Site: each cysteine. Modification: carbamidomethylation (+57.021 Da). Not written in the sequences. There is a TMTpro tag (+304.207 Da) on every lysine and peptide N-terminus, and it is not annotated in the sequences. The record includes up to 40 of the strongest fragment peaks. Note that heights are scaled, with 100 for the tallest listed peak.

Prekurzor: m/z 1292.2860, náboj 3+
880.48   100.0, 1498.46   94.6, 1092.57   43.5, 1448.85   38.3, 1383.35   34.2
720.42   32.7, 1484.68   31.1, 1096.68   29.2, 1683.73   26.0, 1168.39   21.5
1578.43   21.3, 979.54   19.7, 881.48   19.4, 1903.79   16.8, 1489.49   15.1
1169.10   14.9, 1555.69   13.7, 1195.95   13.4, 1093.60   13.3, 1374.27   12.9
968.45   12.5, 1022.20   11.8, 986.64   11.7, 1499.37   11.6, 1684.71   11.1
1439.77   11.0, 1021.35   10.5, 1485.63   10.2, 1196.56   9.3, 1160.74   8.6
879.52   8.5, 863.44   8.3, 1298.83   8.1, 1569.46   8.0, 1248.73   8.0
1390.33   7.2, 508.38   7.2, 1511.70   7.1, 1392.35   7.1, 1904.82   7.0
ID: NYDGDVQSDSVAQGYGSLGMM(ox)TSVLVCPDGK
Estimated probability: 55%
Alternative assignments: NYDGDVQSDSVAQGYGSLGM(ox)MTSVLVCPDGK (confidence 35%)
Too few site-determining ions to place the modification firmly.
From protein: Isocitrate dehydrogenase [NADP] cytoplasmic (IDH1, O75874) | Residues: 271-301 | Taxon: Homo sapiens | Measured neutral mass: 3873.836 Da
Fragment matches for the leading candidate:
880.48   100.0 "y5+", 1498.46   94.6 "b26++", 1092.57   43.5 "y7+", 1448.85   38.3 "b25++", 1383.35   34.2 "b24-H2O++"
720.42   32.7 "y4+", 1484.68   31.1 "b11+", 1096.68   29.2 "y18++", 1683.73   26.0 "b13+", 1168.39   21.5 "?"
1578.43   21.3 "b27++", 979.54   19.7 "y6+", 881.48   19.4 "y5+ isotope", 1903.79   16.8 "b15+", 1489.49   15.1 "?"
1169.10   14.9 "?", 1555.69   13.7 "b12+", 1195.95   13.4 "y20++", 1093.60   13.3 "y7+ isotope", 1374.27   12.9 "?"
968.45   12.5 "b6+", 1022.20   11.8 "?", 986.64   11.7 "y16++", 1499.37   11.6 "?", 1684.71   11.1 "b13+ isotope"
1439.77   11.0 "b25-H2O++", 1021.35   10.5 "?", 1485.63   10.2 "b11+ isotope", 1196.56   9.3 "?", 1160.74   8.6 "y19++"
879.52   8.5 "?", 863.44   8.3 "y5-NH3+", 1298.83   8.1 "b22++", 1569.46   8.0 "b27-H2O++", 1248.73   8.0 "b21++"
1390.33   7.2 "y24++", 508.38   7.2 "y2+", 1511.70   7.1 "?", 1392.35   7.1 "b24++", 1904.82   7.0 "b15+ isotope"

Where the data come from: The sample was prepared from Homo sapiens. Recorded for this sample: material: retina (macular punch inferior to fovea); mixed in multiplex: post-mortem interval 12 h and 18 h, 7 donors; fraction: high pH fraction 27% acetonitrile. Proteins were cut into peptides with trypsin. The mass spectrometer used was Orbitrap Eclipse, with CID as the fragmentation method. The fragment scans are low resolution (about ±0.5 m/z).